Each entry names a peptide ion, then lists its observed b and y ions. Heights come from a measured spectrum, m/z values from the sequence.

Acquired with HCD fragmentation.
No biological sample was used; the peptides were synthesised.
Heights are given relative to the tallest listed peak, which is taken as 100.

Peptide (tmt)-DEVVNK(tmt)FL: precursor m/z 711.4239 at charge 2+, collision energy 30
345.197(60%) b1
474.240(61%) b2
572.342(98%) b6++
573.308(48%) b3
636.428(16%) y3
645.877(100%) b7++
672.377(32%) b4
750.471(26%) y4
786.419(11%) b5
849.540(20%) y5
948.608(13%) y6
1077.651(12%) y7

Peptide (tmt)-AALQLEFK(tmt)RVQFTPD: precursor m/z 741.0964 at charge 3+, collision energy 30
134.045(3%) y1
231.098(100%) y2
301.207(24%) b1
332.145(27%) y3
372.244(19%) b2
485.328(15%) b3
613.387(24%) b4
680.424(13%) b8++
683.888(53%) y9++
748.409(5%) y10++
758.474(5%) b9++
804.951(7%) y11++
808.008(4%) b10++
855.514(20%) b6
868.980(8%) y12++
872.038(9%) b11++
925.522(4%) y13++
945.572(13%) b12++
961.041(16%) y14++
996.096(23%) b13++

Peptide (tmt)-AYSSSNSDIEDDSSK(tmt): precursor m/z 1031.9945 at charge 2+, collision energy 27
301.207(31%) b1
376.276(17%) y1
463.308(10%) y2
464.271(28%) b2
550.340(100%) y3
551.303(16%) b3
638.335(13%) b4
665.367(63%) y4
725.367(8%) b5
780.394(24%) y5
839.410(14%) b6
881.894(3%) y14++
909.436(16%) y6
926.442(6%) b7
1022.520(55%) y7
1041.469(44%) b8
1137.547(6%) y8
1154.553(11%) b9
1224.579(4%) y9
1283.595(10%) b10
1398.622(20%) b11
1425.654(4%) y11
1512.686(6%) y12
1513.649(23%) b12
1599.718(3%) y13
1762.782(4%) y14

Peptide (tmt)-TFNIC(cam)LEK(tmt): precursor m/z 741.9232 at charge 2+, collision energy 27
331.218(78%) b1
376.276(100%) y1
478.286(45%) b2
505.318(45%) y2
592.329(66%) b3
618.402(24%) y3
705.413(68%) b4
778.433(85%) y4
865.444(25%) b5
891.517(30%) y5
978.528(21%) b6
1005.560(38%) y6
1107.571(40%) b7
1152.628(36%) y7

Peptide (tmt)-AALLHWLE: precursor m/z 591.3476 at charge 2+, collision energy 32
261.145(3%) y2
368.239(100%) b5++
372.244(3%) b2
447.224(3%) y3
461.279(53%) b6++
485.328(11%) b3
517.821(21%) b7++
584.283(4%) y4
598.413(58%) b4
735.471(39%) b5

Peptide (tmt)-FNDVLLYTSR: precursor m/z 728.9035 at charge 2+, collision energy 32
175.119(48%) y1
262.151(8%) y2
363.199(10%) y3
377.239(28%) b1
491.282(9%) b2
526.262(11%) y4
606.308(100%) b3
639.346(10%) y5
705.377(43%) b4
752.430(15%) y6
818.461(67%) b5
851.499(89%) y7
931.545(59%) b6
966.525(10%) y8
1080.568(31%) y9
1094.608(19%) b7
1195.656(10%) b8

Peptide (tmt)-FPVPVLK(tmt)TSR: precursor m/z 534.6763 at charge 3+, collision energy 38
175.119(22%) y1
262.151(2%) y2
360.732(1%) y4++
363.199(3%) y3
377.239(61%) b1
417.274(3%) y5++
466.808(1%) y6++
474.291(4%) b2
515.335(62%) y7++
564.869(6%) y8++
573.360(39%) b3
613.395(100%) y9++
620.415(12%) b7++
670.939(4%) b8++
714.455(11%) b9++
720.457(3%) y4
769.481(6%) b5
833.541(4%) y5
932.609(2%) y6
1029.662(19%) y7
1128.730(2%) y8
1225.783(3%) y9

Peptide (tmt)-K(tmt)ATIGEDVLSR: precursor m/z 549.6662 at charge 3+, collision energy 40
175.119(22%) y1
262.151(4%) y2
294.218(8%) b1++
329.736(8%) b2++
375.235(4%) y3
380.260(22%) b3++
436.802(8%) b4++
465.313(6%) b5++
474.303(33%) y4
529.834(9%) b6++
587.348(100%) b7++
589.330(7%) y5
636.882(17%) b8++
693.424(4%) b9++
718.373(2%) y6
736.940(5%) b10++
775.394(11%) y7
888.479(4%) y8
989.526(3%) y9
1060.563(4%) y10
1173.688(1%) b7